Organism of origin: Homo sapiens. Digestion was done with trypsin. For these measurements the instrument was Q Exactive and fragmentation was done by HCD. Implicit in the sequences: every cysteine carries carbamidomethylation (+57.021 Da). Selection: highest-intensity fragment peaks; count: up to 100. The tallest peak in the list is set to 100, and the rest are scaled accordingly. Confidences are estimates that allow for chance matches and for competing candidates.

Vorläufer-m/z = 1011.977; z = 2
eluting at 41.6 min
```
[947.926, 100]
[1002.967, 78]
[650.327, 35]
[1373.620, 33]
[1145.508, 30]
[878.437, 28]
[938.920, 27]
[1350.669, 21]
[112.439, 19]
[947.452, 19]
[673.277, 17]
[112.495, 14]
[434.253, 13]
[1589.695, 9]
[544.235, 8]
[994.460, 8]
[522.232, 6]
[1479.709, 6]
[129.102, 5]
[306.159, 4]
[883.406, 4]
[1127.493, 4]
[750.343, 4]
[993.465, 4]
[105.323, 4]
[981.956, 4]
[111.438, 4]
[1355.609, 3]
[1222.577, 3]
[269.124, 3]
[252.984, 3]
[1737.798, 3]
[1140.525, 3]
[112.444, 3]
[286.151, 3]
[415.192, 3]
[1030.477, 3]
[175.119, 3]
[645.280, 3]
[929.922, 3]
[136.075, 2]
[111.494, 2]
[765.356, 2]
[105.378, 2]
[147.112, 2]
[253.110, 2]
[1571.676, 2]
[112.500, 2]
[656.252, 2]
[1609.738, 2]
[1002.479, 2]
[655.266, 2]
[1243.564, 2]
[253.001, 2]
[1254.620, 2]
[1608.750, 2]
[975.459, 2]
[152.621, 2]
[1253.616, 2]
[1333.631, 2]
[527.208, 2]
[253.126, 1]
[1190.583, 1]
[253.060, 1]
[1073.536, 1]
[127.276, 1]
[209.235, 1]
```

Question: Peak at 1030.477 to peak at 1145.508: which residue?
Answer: Spacing 115.031 -> aspartate (D), residue mass 115.027.

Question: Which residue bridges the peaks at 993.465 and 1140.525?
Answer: Difference 147.060, in line with phenylalanine (F) (residue mass 147.068).

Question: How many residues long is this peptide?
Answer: The peptide has 16 residues.

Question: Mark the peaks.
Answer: y1 +K 147.11, y3 +MR 434.25, y5 +SE 650.33, y6 +D 765.36, y7 +I 878.44, y8 +D 993.47, y9 +F 1140.53, y10 +L 1253.62, y11 +P 1350.67, y12 +E 1479.71, y13 +E 1608.75, y14 +E 1737.80, y15++ +R 947.45, b2 +ER 286.15, b3 +E 415.19, b4 +E 544.24, b5 +E 673.28, b7 +PL 883.41, b8 +F 1030.48, b9 +D 1145.51, b11 +ID 1373.62, b13 +SE 1589.70, b15++ +MR 938.92, y1-H2O 129.10, y8-H2O 975.46, y11-NH3 1333.63, b2-NH3 269.12, b4-NH3 527.21, b5-H2O 655.27, b5-NH3 656.25, b9-H2O 1127.49, b11-H2O 1355.61, b13-H2O 1571.68, b15-H2O++ 929.92, a5 645.28, precursor-H2O++ 1002.97, y10 isotope 1254.62

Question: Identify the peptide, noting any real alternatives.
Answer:
  EREEEPLFDIDSEMRK, probability 0.99

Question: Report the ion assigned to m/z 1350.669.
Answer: That's y11 at m/z 1350.669, in other words the last 11 residues (PLFDIDSEMRK), charge 1+.

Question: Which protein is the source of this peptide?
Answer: Titin (TTN, Q8WZ42), residues 27106 to 27121.

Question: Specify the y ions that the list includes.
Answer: y1, y3, y5, y6, y7, y8, y9, y10, y11, y12, y13, y14 and y15.